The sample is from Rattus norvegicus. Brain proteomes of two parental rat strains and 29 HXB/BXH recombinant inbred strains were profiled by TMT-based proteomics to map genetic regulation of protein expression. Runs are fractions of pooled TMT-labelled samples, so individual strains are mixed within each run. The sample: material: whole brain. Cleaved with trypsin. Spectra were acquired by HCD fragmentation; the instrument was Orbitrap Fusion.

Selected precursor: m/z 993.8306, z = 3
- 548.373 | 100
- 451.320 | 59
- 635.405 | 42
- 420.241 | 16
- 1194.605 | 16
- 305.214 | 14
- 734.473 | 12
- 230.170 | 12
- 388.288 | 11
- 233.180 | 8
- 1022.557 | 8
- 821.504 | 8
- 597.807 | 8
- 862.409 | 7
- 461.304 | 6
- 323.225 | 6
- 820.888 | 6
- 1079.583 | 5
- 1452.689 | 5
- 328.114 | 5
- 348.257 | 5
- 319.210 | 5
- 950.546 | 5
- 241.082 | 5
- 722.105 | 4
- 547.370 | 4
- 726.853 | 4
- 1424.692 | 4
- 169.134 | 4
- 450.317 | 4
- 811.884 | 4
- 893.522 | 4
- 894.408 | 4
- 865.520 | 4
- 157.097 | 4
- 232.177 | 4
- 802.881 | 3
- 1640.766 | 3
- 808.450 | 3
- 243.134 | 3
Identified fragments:
mz,ion
451.32,y1
548.37,y2
635.41,y3
734.47,y4
821.50,y5
950.55,y6
420.24,b1
893.52,b5
1022.56,b6
1079.58,b7
1194.61,b8
597.81,b8++
1452.69,b10
726.85,b10++
1640.77,b12
820.89,b12++
894.41,b13++
811.88,b12-H2O++
865.52,a5
1424.69,a10
243.13,internal LE
305.21,whole tag
Putative peptide: (tmtpro)-DRFGLEGDEESTM(ox)LEESVSPK(tmtpro) (prob. 0.99)
Modifications: a TMTpro tag on the N-terminus, oxidation on M13 and a TMTpro tag on K21
Elemental formula: C114[13C]14H205N27[15N]4O47S
Explained intensity: 77%
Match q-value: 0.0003
Protein match: Talin 2 (Tln2, D3ZA84)
Residues the ladder does not order: R2-L5, S11-T12, L14-E15